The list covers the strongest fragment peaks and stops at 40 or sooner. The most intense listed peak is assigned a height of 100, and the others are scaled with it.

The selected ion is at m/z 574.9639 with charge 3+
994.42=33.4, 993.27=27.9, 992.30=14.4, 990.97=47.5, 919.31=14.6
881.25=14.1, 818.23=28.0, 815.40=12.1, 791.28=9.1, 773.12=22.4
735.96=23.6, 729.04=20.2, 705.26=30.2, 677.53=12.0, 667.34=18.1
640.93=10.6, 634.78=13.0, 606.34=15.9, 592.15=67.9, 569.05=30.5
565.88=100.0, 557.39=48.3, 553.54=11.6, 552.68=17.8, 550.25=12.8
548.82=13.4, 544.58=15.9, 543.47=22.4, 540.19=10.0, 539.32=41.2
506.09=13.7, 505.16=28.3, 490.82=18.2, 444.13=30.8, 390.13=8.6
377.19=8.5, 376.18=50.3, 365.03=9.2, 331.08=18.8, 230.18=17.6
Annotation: y6++ at 365.03; y3+ at 390.13; y11+++ at 444.13; y4+ at 505.16; y9-H2O++ at 550.25; b7-H2O++ at 557.39; p-H2O+++ at 569.05; y5+ at 592.15; b3+ at 606.34; b9++ at 667.34; b5+ at 881.25; b6+ at 994.42
Ranking:
1. (+229.16)-YNVFQIHSDSQR - secure
Mods: a TMT 6/10/11-plex tag on the N-terminus
Calculated monoisotopic mass: 1721.8688 Da
Precursor mass error: +0.6 ppm
Bond coverage: 7 of 11
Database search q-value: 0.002
Protein match: SEC24 homolog D, COPII coat complex component (Sec24d, Q6NXL1)
Location: 661-672
Taxon: Mus musculus

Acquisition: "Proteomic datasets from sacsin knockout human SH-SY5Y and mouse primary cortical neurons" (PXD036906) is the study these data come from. Taxonomy: Mus musculus. The study asks how loss of sacsin, the protein mutated in the inherited cerebellar ataxia ARSACS, causes cellular deficits. Sacsin knockout and wild type human SH-SY5Y cells and mouse primary cortical neurons were profiled by proteome, phosphoproteome, kinome and surfaceome analyses. The single run here is a TMT-multiplexed primary neuron proteome search result that combines both genotypes. The protease here was trypsin. Fragmentation by CID. Fragment masses are of low resolution, good to about 0.5 m/z.